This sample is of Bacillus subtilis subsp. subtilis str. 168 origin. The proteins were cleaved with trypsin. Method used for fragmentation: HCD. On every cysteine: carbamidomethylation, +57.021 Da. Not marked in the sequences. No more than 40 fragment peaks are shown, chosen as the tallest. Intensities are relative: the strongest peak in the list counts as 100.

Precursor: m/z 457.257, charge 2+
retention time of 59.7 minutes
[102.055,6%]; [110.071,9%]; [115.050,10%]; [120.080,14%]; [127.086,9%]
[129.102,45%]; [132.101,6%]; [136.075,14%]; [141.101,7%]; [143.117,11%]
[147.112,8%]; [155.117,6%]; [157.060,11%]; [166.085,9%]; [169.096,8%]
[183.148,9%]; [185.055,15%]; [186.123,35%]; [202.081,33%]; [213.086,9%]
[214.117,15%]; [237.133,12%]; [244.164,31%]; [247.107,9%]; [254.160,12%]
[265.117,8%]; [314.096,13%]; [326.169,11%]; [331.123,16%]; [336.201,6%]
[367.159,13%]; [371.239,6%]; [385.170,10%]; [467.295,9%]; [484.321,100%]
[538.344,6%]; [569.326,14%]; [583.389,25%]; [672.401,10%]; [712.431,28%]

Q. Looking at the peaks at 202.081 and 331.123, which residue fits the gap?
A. With a residue mass of 129.043, glutamate (E) matches the gap of 129.042.

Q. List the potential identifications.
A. SNEVPRVL
Estimated probability: 98%

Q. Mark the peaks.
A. {"132.101": "y1", "484.321": "y4", "583.389": "y5", "712.431": "y6", "202.081": "b2", "331.123": "b3", "467.295": "y4-NH3", "185.055": "b2-NH3", "314.096": "b3-NH3", "326.169": "internal EVP", "102.055": "imm(E)"}

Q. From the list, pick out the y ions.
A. y1, y4, y5 and y6.